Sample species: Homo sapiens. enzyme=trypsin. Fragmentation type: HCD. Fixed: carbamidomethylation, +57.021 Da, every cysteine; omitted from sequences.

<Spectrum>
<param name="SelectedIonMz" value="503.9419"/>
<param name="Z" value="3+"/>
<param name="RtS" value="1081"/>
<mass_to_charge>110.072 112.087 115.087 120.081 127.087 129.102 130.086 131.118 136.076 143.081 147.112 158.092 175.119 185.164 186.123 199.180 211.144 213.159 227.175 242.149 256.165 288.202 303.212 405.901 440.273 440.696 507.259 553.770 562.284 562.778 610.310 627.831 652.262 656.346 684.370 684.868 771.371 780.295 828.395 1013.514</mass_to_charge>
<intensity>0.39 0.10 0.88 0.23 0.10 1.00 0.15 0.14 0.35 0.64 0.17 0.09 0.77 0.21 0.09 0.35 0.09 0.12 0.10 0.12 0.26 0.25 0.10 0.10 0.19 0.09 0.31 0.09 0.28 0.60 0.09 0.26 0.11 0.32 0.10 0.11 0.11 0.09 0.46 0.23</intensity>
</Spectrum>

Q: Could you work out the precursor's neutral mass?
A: 1508.804 Da; that is (m/z − 1.00728) times 3.

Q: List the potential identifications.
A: {"[Carbamyl]-VLLQGKGDSEHKR": "firm"}

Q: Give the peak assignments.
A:
ion	m/z
immonium H	110.072
immonium R-NH3	112.087
a1	115.087
b1	143.081
y1-NH3	158.092
y1	175.119
int GK	186.123
int LL-CO	199.180
int LL	227.175
int LQ	242.149
b2	256.165
y2	303.212
y3	440.273
y9++	507.259
y10-H2O++	562.284
y10-NH3++	562.778
y11++	627.831
y5	656.346
y12++	684.370
y12++ isotope	684.868
y6	771.371
y7	828.395
y9	1013.514

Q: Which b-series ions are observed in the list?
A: b1 and b2.

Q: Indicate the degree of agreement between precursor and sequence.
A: With a calculated m/z of 503.9426, the error comes to -1.4 ppm.